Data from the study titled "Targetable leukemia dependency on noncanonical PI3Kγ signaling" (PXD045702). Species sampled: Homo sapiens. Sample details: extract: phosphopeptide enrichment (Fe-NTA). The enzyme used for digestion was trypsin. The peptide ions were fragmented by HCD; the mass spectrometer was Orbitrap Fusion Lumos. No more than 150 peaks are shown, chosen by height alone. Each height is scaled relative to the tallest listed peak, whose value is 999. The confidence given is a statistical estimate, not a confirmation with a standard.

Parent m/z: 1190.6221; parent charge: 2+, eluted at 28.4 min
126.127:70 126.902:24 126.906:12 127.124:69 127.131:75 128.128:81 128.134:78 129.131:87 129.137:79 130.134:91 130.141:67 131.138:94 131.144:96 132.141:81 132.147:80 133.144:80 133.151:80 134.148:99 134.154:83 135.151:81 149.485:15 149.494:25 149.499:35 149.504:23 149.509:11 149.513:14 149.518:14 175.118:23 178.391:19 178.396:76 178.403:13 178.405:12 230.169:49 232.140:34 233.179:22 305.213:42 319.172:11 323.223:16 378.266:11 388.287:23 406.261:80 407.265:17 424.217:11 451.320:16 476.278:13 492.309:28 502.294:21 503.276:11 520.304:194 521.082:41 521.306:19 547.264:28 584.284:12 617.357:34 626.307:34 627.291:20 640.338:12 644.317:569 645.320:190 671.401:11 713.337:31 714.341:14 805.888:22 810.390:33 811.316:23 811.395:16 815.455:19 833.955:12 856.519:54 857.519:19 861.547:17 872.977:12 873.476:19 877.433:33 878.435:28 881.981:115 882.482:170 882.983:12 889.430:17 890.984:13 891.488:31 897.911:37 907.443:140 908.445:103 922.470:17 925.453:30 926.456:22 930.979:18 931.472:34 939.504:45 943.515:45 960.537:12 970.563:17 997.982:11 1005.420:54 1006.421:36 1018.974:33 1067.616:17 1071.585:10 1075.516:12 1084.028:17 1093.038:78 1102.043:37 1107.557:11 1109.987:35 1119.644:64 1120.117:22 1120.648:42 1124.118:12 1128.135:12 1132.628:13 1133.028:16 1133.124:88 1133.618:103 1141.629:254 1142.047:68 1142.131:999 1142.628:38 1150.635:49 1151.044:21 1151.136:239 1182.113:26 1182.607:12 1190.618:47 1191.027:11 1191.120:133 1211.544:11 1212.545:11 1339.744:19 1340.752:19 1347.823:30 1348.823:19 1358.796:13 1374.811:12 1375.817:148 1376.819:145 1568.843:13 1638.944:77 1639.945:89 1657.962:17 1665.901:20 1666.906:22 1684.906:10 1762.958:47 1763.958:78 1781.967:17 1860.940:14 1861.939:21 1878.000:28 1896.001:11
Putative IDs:
1) [TMTpro]-TNPPTQK[TMTpro]PPS[Phospho]PPMSGR: near certain, 99%
Precursor error: +1.2 ppm; Share of listed intensity explained: 60%; Cleavages seen: 12 of 15; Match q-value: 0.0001; Protein match: Abl interactor 1 (ABI1, Q8IZP0); Position in protein: 174-189; Precursor neutral mass: 2379.230 Da; Order taken from the database: P4-T5, P12-M13
Matched peaks: reporter (126.13); reporter (127.12); reporter (127.13); reporter (128.13); reporter (128.13); reporter (129.13); reporter (129.14); reporter (130.13); reporter (130.14); reporter (131.14); reporter (131.14); reporter (132.14); reporter (132.15); reporter (133.14); reporter (133.15); reporter (134.15); reporter (134.15); reporter (135.15); y1 (175.12); y2 (232.14); whole tag (305.21); y3 (319.17); a1 (378.27); b1 (406.26); b1 13C (407.27); int PPTQ (424.22); a2 (492.31); b2-H2O (502.29); b2-NH3 (503.28); b2 (520.30); b2 13C (521.31); y5 (547.26); b3 (617.36); y6-H2O (626.31); y6-NH3 (627.29); y6 (644.32); y6 13C (645.32); y7-H3PO4 (713.34); y7-H3PO4 13C (714.34); y8-H3PO4 (810.39); y7 (811.32); y8-H3PO4 13C (811.40); b5 (815.46); int PPTQK[TMTpro] (856.52); int PPTQK[TMTpro] 13C (857.52); y14-H3PO4^2 (881.98); y14-H3PO4^2 13C (882.48); y14-H3PO4^2 13C2 (882.98); y9-H3PO4 (907.44); y9-H3PO4 13C (908.45); y14^2 (930.98); y14^2 13C (931.47); b6 (943.52); y9 (1005.42); y9 13C (1006.42); prec-H3PO4^2 (1141.63); prec-NH3^2 (1182.11); prec-NH3^2 13C (1182.61); prec^2 (1190.62); y10-H3PO4 (1339.74); y10-H3PO4 13C (1340.75); a7 (1347.82); a7 13C (1348.82); b7-NH3 (1358.80); b7 (1375.82); b7 13C (1376.82); y12-H3PO4 (1568.84); b10-H3PO4 (1638.94); b10-H3PO4 13C (1639.95); y13-H3PO4 (1665.90); y13-H3PO4 13C (1666.91); y14-H3PO4 (1762.96); y14-H3PO4 13C (1763.96); y14 (1860.94); y14 13C (1861.94)